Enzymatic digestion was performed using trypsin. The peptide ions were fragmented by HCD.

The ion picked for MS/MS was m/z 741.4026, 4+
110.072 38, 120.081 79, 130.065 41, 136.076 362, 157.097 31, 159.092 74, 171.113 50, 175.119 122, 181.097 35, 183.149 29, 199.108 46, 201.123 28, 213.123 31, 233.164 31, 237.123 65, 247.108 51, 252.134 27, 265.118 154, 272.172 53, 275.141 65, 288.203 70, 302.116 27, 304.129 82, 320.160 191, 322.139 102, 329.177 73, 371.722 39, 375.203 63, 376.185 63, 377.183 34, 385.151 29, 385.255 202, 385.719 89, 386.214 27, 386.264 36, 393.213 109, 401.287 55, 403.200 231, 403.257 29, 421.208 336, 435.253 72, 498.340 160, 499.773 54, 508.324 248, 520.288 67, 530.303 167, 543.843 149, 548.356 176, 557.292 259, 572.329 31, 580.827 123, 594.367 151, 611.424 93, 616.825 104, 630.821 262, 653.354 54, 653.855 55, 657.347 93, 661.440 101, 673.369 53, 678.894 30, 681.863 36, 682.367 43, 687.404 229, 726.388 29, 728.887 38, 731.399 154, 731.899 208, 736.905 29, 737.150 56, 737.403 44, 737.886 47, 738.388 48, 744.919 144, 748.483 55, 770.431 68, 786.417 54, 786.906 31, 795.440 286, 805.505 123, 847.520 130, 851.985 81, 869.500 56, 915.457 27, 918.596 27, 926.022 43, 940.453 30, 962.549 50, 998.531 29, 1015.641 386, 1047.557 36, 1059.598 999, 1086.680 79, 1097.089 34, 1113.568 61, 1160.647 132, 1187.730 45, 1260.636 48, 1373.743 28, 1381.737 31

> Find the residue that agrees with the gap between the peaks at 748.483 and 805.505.
Gap 57.022: glycine (G), residue mass 57.021.

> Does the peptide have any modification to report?
No.

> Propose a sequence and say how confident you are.
PTAIHHIVEDFLTDWTAPIGHILPLR
Conf.: 99%

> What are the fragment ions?
110.072 (imm H); 120.081 (imm F); 159.092 (imm W); 171.113 (a2); 175.119 (y1); 181.097 (b2-H2O); 199.108 (b2); 252.134 (b3-H2O); 288.203 (y2); 302.116 (int. DW); 329.177 (b6++); 376.185 (int. DFL); 385.255 (y3); 385.719 (b7++); 403.257 (y7++); 435.253 (b8++); 498.340 (y4); 499.773 (b9++); 508.324 (y9++); 520.288 (b5); 543.843 (y10++); 557.292 (b10++); 594.367 (y11++); 611.424 (y5); 630.821 (b11++); 657.347 (b6); 678.894 (y12-NH3++); 687.404 (y12++); 728.887 (b13-H2O++); 736.905 (precursor-H2O++++); 737.150 (precursor-NH3++++); 737.403 (precursor-NH3++++ 13C); 737.886 (b13++); 738.388 (b13++ 13C); 744.919 (y13++); 748.483 (y6); 770.431 (b7); 795.440 (y14++); 805.505 (y7); 851.985 (y15++); 869.500 (b8); 918.596 (y8); 1015.641 (y9); 1047.557 (y18++); 1086.680 (y10); 1097.089 (y19++); 1113.568 (b10); 1187.730 (y11); 1260.636 (b11)

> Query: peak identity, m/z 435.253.
Peak m/z 435.253 -> b8++: the first 8 residues (PTAIHHIV), charge 2+.

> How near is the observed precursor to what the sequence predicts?
Theoretical m/z 741.4039; mass error -1.8 ppm.

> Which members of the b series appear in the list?
b2, b5, b6, b7, b8, b9, b10, b11 and b13.